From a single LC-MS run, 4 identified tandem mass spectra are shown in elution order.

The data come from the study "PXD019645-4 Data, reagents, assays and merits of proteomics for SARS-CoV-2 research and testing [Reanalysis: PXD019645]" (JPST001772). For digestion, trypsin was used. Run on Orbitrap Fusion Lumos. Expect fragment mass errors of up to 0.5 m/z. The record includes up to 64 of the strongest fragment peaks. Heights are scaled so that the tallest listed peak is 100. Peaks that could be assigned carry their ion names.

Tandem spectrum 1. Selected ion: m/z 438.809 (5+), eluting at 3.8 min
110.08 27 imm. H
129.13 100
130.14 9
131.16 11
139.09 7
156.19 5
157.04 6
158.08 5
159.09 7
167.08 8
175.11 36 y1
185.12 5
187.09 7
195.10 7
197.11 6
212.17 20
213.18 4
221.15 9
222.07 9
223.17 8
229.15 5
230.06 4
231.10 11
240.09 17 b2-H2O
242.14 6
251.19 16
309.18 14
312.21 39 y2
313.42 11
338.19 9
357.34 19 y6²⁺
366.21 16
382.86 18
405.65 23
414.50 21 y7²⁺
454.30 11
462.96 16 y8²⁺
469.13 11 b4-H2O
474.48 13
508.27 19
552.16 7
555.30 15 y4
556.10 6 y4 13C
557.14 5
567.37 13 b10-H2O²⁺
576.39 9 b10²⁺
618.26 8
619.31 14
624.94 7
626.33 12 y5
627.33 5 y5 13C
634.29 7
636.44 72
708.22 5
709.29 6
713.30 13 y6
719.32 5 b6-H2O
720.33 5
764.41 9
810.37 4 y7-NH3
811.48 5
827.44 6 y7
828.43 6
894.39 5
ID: EKNDIHLDADDPNSADKHR
How sure: 99%
Modifications: none; Molecular formula: C89H140N30O35; Residues whose order the peaks leave open: E1-D10, D16-K17

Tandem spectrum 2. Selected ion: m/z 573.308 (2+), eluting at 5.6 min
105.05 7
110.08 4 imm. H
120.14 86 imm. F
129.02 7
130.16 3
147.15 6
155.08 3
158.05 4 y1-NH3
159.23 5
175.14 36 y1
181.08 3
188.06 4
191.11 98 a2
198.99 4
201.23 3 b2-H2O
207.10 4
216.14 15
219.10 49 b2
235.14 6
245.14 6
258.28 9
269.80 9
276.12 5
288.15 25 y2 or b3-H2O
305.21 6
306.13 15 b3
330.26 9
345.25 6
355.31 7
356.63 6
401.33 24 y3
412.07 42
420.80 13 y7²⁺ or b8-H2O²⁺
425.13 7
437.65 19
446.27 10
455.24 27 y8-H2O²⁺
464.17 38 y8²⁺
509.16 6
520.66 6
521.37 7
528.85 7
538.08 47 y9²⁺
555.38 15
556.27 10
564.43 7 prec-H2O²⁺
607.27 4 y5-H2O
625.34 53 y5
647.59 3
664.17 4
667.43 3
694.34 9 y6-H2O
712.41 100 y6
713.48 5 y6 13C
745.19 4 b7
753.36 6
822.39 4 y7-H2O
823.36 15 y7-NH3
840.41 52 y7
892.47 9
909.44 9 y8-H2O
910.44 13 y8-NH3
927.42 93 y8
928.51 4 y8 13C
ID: AFSQSSHLLR
How sure: 99%
Modifications: none; Molecular formula: C50H80N16O15; Residues whose order the peaks leave open: S6-H7

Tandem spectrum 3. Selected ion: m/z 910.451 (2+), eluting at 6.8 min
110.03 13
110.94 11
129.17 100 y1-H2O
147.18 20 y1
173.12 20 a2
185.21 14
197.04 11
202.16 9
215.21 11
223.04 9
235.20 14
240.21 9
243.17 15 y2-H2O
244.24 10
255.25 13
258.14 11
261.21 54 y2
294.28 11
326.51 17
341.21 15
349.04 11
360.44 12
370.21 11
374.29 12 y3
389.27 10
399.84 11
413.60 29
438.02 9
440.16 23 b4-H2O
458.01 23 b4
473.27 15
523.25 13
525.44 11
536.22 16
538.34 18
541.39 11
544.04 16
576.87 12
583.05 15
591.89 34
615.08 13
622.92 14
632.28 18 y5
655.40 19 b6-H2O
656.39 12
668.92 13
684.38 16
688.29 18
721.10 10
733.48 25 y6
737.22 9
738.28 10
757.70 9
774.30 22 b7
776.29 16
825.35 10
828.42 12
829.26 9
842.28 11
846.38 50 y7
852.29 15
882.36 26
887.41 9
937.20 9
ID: AEKENTTAELTEEINK
How sure: 99%
Modifications: none; Molecular formula: C75H126N20O32; Residues whose order the peaks leave open: A1-E4, N5-T7, A8-E9

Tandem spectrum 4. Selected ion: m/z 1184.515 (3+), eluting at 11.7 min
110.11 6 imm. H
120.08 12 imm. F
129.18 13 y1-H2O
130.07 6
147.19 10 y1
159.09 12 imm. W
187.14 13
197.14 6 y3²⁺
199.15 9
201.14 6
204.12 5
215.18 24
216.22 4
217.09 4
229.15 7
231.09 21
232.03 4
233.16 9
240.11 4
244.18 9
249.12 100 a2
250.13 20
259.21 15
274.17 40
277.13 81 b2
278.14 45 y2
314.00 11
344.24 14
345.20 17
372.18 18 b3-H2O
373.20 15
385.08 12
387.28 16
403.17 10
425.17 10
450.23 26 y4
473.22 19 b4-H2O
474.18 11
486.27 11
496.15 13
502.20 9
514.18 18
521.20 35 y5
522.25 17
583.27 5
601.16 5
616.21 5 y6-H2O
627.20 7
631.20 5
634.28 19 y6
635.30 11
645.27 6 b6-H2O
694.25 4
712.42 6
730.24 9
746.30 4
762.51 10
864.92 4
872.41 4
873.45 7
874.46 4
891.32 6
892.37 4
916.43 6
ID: EFITGDVEPTDAESEWHSENEEEEKLAGDMK
How sure: 90%
Modifications: none; Molecular formula: C150H223N37O61S; Residues whose order the peaks leave open: E1-F2, I3-K25